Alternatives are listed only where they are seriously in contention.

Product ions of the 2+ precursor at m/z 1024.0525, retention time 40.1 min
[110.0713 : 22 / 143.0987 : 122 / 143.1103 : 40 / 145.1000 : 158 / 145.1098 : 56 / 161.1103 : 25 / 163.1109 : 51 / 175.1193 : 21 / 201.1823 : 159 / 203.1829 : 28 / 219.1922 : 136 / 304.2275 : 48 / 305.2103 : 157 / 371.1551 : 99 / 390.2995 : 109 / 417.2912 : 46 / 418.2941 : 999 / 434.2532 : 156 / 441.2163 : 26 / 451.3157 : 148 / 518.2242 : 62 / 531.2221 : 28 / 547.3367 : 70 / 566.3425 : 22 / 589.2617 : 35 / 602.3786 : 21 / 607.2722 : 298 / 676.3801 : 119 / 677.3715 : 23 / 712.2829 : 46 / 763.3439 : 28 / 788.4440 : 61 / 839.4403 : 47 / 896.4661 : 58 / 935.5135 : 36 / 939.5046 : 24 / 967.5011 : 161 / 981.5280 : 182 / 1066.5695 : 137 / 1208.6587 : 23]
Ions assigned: cleaved tag = 305.2103, b1 = 434.2532, y1 = 451.3157, internal PGNFD = 531.2221, b2 = 547.3367, y2 = 566.3425, b3 = 676.3801, b4 = 839.4403, b5 = 896.4661, a6 = 939.5046, b6 = 967.5011, y6 = 981.5280, b7 = 1066.5695, y9 = 1208.6587
Candidate: [+304.2054]-ELEYGAVPGNFDK[+304.2054] [99%]
PTMs: an iTRAQ 8-plex tag on the N-terminus and an iTRAQ 8-plex tag on K13
Precursor mass error: +1.0 ppm
Intensity explained: 33%
Bond coverage: 9 of 12
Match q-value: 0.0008
From protein: guanylate kinase (C7M84_017179, A0A3R7SKN1)

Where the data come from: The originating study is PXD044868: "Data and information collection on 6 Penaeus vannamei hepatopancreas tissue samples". Organism: Penaeus vannamei. Digestion enzyme: trypsin. MS/MS acquired on Q Exactive HF.